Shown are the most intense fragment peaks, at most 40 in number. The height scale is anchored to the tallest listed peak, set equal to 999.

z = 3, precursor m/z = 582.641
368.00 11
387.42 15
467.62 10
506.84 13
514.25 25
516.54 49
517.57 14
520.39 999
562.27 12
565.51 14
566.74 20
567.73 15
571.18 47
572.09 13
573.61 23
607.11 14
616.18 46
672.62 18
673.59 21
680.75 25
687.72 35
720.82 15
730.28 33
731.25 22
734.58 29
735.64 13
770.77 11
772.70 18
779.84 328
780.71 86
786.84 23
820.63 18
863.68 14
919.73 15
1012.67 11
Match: STPSPDKVAEFAEVIR (uncertain, 50%); STPSPDKVAEFAEVLR (uncertain, 50%)
Leucine and isoleucine cannot be told apart here.
Observed mass: 1744.901 Da
Peak labels, assuming the first:
368.00 11 none
387.42 15 none
467.62 10 none
506.84 13 none
514.25 25 none
516.54 49 y4
517.57 14 y4 isotope
520.39 999 y14+++
562.27 12 none
565.51 14 none
566.74 20 none
567.73 15 none
571.18 47 none
572.09 13 none
573.61 23 none
607.11 14 none
616.18 46 b12++
672.62 18 none
673.59 21 none
680.75 25 b13++
687.72 35 y12++
720.82 15 none
730.28 33 b14++
731.25 22 none
734.58 29 y6
735.64 13 y6 isotope
770.77 11 none
772.70 18 none
779.84 328 y14++
780.71 86 none
786.84 23 b15++
820.63 18 none
863.68 14 none
919.73 15 none
1012.67 11 none

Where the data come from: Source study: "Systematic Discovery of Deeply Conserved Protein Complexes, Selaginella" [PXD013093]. In terms of species, the sample is from Selaginella moellendorffii. Digestion protease: trypsin. What were the spectra measured on? Orbitrap Fusion Lumos. Fragment tolerance: 0.5 m/z.